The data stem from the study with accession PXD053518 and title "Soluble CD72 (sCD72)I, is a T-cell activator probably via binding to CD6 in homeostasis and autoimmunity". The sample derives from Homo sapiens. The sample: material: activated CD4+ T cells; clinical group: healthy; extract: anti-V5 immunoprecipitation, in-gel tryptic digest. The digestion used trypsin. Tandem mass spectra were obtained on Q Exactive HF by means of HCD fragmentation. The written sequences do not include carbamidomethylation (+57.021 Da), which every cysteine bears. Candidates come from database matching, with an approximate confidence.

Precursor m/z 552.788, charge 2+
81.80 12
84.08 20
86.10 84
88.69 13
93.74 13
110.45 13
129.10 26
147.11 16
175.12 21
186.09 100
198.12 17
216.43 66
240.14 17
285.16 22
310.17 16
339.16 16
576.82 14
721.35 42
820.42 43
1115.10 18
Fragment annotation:
m/z 84.08: K-NH3 immonium
m/z 86.10: L/I immonium
m/z 129.10: y1-H2O+
m/z 147.11: y1+
m/z 186.09: b2+
m/z 285.16: b3+
m/z 721.35: y6+
m/z 820.42: y7+
Call: ANVVAECTLK
Confidence: probable
Also possible: none in contention
Mods: only the fixed ones
Elemental formula: C46H81N13O16S
Monoisotopic mass: 1103.5645 Da
Matched intensity: 60%
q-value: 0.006
From protein: Lymphoid enhancer-binding factor 1 (LEF1, Q9UJU2)
Taxon: Homo sapiens
Order not shown by the fragments: A1-N2, A5-L9